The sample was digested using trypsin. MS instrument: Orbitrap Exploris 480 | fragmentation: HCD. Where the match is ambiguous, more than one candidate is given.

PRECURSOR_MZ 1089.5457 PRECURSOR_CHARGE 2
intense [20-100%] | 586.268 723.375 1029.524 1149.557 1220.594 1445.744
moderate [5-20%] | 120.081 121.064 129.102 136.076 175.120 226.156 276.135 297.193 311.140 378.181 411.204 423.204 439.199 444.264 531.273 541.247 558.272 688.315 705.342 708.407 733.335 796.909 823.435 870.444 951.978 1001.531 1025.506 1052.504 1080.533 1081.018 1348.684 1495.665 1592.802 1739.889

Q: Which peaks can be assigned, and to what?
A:
120.08  Imm-F
136.08  Imm-Y
175.12  y1
226.16  int. PK
276.14  b3
297.19  int. PKA
311.14  int. FY
411.20  a4
439.20  b4
444.26  int. FPKA
558.27  a5
586.27  b5
705.34  a6
708.41  y6
723.38  y14++
733.34  b6
796.91  y15++
823.44  y7
870.44  y16++
951.98  y17++
1001.53  a9
1025.51  y18++
1029.52  b9
1052.50  y10
1080.53  p-H2O++
1081.02  p-NH3++
1149.56  y11
1220.59  y12
1348.68  y13
1445.74  y14
1592.80  y15
1739.89  y16

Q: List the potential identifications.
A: GAFYFFPKAPGGDDVTFVSR
Posterior probability: 99%
Runners-up: nothing close

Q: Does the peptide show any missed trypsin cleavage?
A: Cleavage did not occur after K8; the total is 1.

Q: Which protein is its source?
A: Aminotransferase (DVU_0841, Q72DT8, Nitratidesulfovibrio vulgaris), residues 331 to 350.

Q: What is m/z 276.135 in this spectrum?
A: The annotation at m/z 276.135 is b3, which stands for the first 3 residues (GAF), charge 1+.

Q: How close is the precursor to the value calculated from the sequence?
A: Error in ppm: +8.6 (calculated m/z 1089.5364).